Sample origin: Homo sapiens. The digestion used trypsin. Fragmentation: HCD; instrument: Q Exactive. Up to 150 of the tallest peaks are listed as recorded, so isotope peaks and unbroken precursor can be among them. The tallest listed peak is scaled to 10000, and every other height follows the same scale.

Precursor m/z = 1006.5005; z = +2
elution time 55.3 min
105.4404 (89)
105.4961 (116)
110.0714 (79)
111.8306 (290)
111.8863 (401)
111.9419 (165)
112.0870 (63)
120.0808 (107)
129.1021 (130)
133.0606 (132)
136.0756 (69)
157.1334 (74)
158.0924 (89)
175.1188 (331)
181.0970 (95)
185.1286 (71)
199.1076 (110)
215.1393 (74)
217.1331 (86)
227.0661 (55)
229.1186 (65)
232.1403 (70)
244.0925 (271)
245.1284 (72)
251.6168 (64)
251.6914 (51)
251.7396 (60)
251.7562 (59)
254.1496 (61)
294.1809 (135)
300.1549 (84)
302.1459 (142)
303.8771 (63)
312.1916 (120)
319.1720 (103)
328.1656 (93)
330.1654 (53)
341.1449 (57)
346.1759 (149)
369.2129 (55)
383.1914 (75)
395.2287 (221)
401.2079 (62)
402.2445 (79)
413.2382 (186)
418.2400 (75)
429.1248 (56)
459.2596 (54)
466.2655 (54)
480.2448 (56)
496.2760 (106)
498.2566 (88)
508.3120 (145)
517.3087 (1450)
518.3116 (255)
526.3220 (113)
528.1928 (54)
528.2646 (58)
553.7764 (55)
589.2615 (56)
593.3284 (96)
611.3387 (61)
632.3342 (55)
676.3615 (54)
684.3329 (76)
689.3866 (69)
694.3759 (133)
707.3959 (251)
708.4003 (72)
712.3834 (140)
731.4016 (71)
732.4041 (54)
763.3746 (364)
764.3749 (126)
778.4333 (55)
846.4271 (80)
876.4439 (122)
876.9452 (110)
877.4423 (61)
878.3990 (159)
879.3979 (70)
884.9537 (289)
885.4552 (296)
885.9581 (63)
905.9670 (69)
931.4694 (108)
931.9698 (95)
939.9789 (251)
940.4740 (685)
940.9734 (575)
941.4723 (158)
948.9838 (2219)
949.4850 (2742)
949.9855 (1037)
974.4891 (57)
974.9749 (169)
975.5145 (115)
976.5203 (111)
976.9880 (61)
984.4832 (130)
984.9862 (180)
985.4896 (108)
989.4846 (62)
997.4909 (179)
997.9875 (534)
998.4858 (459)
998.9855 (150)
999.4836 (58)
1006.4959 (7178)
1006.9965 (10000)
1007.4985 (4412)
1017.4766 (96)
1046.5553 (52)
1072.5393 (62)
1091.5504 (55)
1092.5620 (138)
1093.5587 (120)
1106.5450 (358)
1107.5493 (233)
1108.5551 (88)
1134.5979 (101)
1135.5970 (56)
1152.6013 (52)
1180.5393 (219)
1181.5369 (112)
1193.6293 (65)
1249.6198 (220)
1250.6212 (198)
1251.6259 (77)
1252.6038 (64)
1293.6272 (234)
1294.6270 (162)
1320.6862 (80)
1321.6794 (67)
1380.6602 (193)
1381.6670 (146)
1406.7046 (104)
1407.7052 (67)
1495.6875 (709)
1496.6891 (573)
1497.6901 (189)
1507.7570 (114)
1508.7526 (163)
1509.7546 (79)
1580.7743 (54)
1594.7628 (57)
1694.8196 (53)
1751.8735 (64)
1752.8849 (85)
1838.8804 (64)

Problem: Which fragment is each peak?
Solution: y1 +R 175.1188, y2 +G 232.1403, y3 +S 319.1720, y4 +V 418.2400, y5 +V 517.3087, y6 +D 632.3342, y7 +M 763.3746, y8 +D 878.3990, y15++ 884.9537, y16++ +Q 948.9838, b2 +DQ 244.0925, b3 +P 341.1449, b5 +FT 589.2615, b9 1134.5979, b10 +D 1249.6198, b11 +M 1380.6602, b12 +D 1495.6875, b13 +V 1594.7628, y1-NH3 158.0924, y3-NH3 302.1459, y9-NH3 1017.4766, y10-NH3 1180.5393, y11-NH3 1293.6272, y12-NH3 1406.7046, y13-NH3 1507.7570, y15-NH3 1751.8735, y15-NH3++ 876.4439, y16-H2O++ 939.9789, y16-NH3++ 940.4740, b2-NH3 227.0661, b6-H2O 684.3329, precursor-H2O++ 997.4909, precursor-NH3++ 997.9875, precursor++ 1006.4959, TI internal 215.1393, PF-CO internal 217.1331, PF internal 245.1284, PFT-H2O internal 328.1656, PFT internal 346.1759, PFTI internal 459.2596, imm(R-NH3) 112.0870, imm(F) 120.0808, imm(Y) 136.0756, y5 13C 518.3116, y7 13C 764.3749, y15-NH3++ 13C 876.9452, y15-NH3++ 13C2 877.4423, y8 13C 879.3979, y15++ 13C 885.4552, y15++ 13C2 885.9581, y16-NH3++ 13C 940.9734, y16-NH3++ 13C2 941.4723, y16++ 13C 949.4850, y16++ 13C2 949.9855, precursor-NH3++ 13C 998.4858, precursor-NH3++ 13C2 998.9855, precursor-NH3++ 13C3 999.4836, precursor++ 13C 1006.9965, precursor++ 13C2 1007.4985, b9 13C 1135.5970, y10-NH3 13C 1181.5369, b10 13C 1250.6212, b10 13C2 1251.6259, y11-NH3 13C 1294.6270, b11 13C 1381.6670, y12-NH3 13C 1407.7052, b12 13C 1496.6891, b12 13C2 1497.6901, y13-NH3 13C 1508.7526, y13-NH3 13C2 1509.7546, y15-NH3 13C 1752.8849

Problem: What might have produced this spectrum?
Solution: DQPFTILYRDMDVVSGR [99%]